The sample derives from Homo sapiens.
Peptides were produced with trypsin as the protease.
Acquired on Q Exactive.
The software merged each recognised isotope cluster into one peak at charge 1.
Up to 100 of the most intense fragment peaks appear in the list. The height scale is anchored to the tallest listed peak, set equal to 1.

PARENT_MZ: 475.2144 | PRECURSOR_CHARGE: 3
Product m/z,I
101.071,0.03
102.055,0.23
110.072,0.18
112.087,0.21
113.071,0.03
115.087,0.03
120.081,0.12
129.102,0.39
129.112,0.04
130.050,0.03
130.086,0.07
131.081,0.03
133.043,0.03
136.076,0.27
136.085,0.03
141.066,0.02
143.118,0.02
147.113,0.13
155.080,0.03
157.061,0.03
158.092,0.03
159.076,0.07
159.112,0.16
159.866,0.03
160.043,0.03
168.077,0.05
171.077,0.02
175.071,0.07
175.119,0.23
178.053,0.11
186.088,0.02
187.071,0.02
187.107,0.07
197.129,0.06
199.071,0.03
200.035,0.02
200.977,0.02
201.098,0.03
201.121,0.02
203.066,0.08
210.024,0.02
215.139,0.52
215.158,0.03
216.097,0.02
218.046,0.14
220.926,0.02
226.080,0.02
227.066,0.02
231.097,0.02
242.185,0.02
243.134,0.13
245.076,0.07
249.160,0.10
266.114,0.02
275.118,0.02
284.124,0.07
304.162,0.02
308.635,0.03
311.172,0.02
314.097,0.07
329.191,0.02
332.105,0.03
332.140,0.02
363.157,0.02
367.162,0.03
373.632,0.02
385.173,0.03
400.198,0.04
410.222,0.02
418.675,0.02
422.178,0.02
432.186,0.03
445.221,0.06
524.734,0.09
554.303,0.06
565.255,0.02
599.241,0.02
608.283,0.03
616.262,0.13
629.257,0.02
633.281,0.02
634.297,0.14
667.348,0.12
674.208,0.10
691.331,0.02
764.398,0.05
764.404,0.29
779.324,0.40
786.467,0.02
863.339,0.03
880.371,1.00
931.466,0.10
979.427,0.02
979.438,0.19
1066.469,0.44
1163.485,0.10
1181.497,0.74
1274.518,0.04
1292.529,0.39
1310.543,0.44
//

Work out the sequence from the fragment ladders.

At charge 3+, a precursor m/z of 475.2144 gives a neutral mass of 1422.621 Da.

y ladder from the C-terminus, baseline water + proton = 19.018:
y1 175.119: +156.101 = R
y3 422.178: +247.059 = possibly C(+57.02) + S (order not shown)
y4 616.262: +194.084 = H(+57.02)
y5 779.324: +163.062 = Y
y6 880.371: +101.047 = T
y7 979.438: +99.067 = V
y8 1066.469: +87.031 = S
y9 1181.497: +115.028 = D
y10 1310.543: +129.046 = E
Step from the final y ion to the whole peptide (MH+): 113.09 = L/I

Combined: LEDSVTYH(cam){247.059}R. These steps give only the mass of each gap. Leu and Ile weigh the same, so both are written L.

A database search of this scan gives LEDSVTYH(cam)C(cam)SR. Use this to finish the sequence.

C(cam)S accounts for the 247.059 gap (calc. 247.063).
Calculated mass 1422.620 Da; observed 1422.621 Da.

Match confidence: 0.90
Interpreted peaks:
| m/z | ion |
|---|---|
| 880.371 | y6+ |
| 1181.497 | y9+ |
| 215.139 | a2+ |
| 1066.469 | y8+ |
| 1310.543 | y10+ |
| 779.324 | y5+ |
| 1292.529 | y10-H2O+ |
| 136.076 | Imm-Y |
| 175.119 | y1+ |
| 102.055 | Imm-E |
| 112.087 | Imm-R-NH3 |
| 979.438 | y7+ |
| 110.072 | Imm-H |
| 159.112 | internal-SV-CO |
| 243.134 | b2+ |
| 616.262 | y4+ |
| 1163.485 | y9-H2O+ |
| 524.734 | y8-H2O++ |
| 203.066 | internal-DS |
| 187.107 | internal-SV |
| 175.071 | internal-DS-CO |
| 245.076 | internal-ED |
| 129.112 | Imm-R |
| 158.092 | y1-NH3+ |
| 133.043 | Imm-C(cam) |
| 308.635 | y4++ |
| 863.339 | y6-NH3+ |
| 422.178 | y3+ |
| 227.066 | internal-ED-H2O |
| 201.121 | internal-VT |
| 599.241 | y4-NH3+ |